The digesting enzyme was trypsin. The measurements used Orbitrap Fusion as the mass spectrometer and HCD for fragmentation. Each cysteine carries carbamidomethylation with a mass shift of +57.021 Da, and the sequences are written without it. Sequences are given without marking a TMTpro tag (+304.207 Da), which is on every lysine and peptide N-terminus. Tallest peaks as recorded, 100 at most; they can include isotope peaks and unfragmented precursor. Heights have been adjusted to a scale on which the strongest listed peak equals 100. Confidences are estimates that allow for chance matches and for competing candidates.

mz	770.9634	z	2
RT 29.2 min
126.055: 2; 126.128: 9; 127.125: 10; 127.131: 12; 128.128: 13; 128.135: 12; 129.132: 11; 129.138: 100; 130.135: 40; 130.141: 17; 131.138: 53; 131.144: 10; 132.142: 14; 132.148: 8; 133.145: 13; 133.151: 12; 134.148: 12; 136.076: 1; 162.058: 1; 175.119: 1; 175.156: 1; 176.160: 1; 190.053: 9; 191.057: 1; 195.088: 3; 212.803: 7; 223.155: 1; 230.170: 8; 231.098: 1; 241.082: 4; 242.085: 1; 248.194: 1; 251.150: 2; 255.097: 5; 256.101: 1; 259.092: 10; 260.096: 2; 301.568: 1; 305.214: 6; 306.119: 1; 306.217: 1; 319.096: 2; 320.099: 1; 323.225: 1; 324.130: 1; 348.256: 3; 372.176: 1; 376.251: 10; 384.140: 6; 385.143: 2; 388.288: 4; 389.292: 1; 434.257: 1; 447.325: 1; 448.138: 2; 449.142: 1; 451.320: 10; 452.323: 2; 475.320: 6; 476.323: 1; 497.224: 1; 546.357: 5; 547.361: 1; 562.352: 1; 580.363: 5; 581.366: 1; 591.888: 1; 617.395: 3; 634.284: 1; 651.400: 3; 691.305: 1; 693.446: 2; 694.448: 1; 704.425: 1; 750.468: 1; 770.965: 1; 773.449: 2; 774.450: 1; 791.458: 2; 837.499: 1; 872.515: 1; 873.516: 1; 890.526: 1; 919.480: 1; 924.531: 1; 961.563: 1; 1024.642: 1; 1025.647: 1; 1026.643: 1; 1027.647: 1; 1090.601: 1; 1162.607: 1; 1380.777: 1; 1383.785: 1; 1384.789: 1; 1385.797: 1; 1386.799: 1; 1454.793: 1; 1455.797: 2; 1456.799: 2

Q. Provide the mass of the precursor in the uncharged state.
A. Neutral mass = 2 × (m/z − 1.00728) = 1539.912 Da.

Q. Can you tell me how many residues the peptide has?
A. Residues: 10.

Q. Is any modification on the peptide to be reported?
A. Modifications to report: none.

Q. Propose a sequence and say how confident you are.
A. AVAASSVAEK
Estimated confidence: very high, 99%

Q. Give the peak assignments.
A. 451.320 [y(1)], 580.363 [y(2)], 651.400 [y(3)], 750.468 [y(4)], 837.499 [y(5)], 924.531 [y(6)], 376.251 [b(1)], 475.320 [b(2)], 546.357 [b(3)], 617.395 [b(4)], 704.425 [b(5)], 791.458 [b(6)], 890.526 [b(7)], 961.563 [b(8)], 1090.601 [b(9)], 562.352 [y(2)-H2O], 773.449 [b(6)-H2O], 872.515 [b(7)-H2O], 348.256 [a(1)], 447.325 [a(2)], 770.965 [p 2+], 305.214 [intact tag], 126.128 [reporter ion], 127.125 [reporter ion], 127.131 [reporter ion], 128.128 [reporter ion], 128.135 [reporter ion], 129.132 [reporter ion], 129.138 [reporter ion], 130.135 [reporter ion], 130.141 [reporter ion], 131.138 [reporter ion], 131.144 [reporter ion], 132.142 [reporter ion], 132.148 [reporter ion], 133.145 [reporter ion], 133.151 [reporter ion], 134.148 [reporter ion], 306.217 [intact tag isotope], 452.323 [y(1) isotope], 476.323 [b(2) isotope], 547.361 [b(3) isotope], 581.366 [y(2) isotope], 774.450 [b(6)-H2O isotope], 873.516 [b(7)-H2O isotope]

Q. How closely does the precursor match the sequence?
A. The calculated value is m/z 770.9632, and the resulting error is +0.3 ppm.

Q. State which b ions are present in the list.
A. b1, b2, b3, b4, b5, b6, b7, b8 and b9.

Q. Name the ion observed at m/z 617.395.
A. m/z 617.395 is identified as b(4), representing the first 4 residues (AVAA), charge 1+.

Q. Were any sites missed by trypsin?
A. No missed sites.